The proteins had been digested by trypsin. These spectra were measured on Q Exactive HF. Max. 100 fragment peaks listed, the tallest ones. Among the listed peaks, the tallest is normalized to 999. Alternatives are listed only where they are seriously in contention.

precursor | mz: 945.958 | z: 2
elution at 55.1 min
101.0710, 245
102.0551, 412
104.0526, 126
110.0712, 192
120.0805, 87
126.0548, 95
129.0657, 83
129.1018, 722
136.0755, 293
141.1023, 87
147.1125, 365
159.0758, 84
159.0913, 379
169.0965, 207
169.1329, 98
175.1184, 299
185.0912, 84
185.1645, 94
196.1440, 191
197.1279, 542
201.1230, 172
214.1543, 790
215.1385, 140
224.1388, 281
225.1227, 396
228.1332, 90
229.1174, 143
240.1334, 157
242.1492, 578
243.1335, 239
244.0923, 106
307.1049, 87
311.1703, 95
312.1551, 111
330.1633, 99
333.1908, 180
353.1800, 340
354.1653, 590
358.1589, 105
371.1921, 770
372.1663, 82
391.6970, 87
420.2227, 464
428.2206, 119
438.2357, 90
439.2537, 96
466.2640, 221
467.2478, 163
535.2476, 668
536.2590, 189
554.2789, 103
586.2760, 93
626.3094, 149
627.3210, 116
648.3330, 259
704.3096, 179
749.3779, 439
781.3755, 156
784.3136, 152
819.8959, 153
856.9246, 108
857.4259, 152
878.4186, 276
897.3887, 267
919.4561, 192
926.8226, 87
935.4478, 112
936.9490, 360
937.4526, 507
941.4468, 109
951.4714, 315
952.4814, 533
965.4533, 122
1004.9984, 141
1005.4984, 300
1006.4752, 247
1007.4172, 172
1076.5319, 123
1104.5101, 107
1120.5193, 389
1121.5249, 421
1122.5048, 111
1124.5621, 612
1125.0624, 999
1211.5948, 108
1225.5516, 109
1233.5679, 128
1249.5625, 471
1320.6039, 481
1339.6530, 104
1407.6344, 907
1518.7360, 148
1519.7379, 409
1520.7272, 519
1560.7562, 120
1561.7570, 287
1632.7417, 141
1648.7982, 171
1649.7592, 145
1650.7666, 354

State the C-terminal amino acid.
Residue: lysine (K).

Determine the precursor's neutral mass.
1889.901 Da = 2 × (m/z − 1.00728).

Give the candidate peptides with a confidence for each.
QLELSAENQETIDSWK
Probability: 99%

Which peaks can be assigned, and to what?
147.1125 = y1+; 333.1908 = y2+; 420.2227 = y3+; 535.2476 = y4+; 648.3330 = y5+; 749.3779 = y6+; 878.4186 = y7+; 1006.4752 = y8+; 1120.5193 = y9+; 1249.5625 = y10+; 1320.6039 = y11+; 1407.6344 = y12+; 1520.7272 = y13+; 1649.7592 = y14+; 242.1492 = b2+; 371.1921 = b3+; 129.1018 = y1-H2O+; 1632.7417 = y14-NH3+; 224.1388 = b2-H2O+; 225.1227 = b2-NH3+; 353.1800 = b3-H2O+; 354.1653 = b3-NH3+; 466.2640 = b4-H2O+; 467.2478 = b4-NH3+; 554.2789 = b5-NH3+; 1225.5516 = b11-H2O+; 101.0710 = a1+; 214.1543 = a2+; 936.9490 = prec-H2O++; 937.4526 = prec-NH3++; 159.0758 = internal SA; 197.1279 = internal TI-H2O; 201.1230 = internal LS; 215.1385 = internal TI; 229.1174 = internal ID; 243.1335 = internal LE; 244.0923 = internal EN; 312.1551 = internal ELS-H2O; 330.1633 = internal ELS; 102.0551 = immonium E; 159.0913 = immonium W; 1121.5249 = y9+ isotope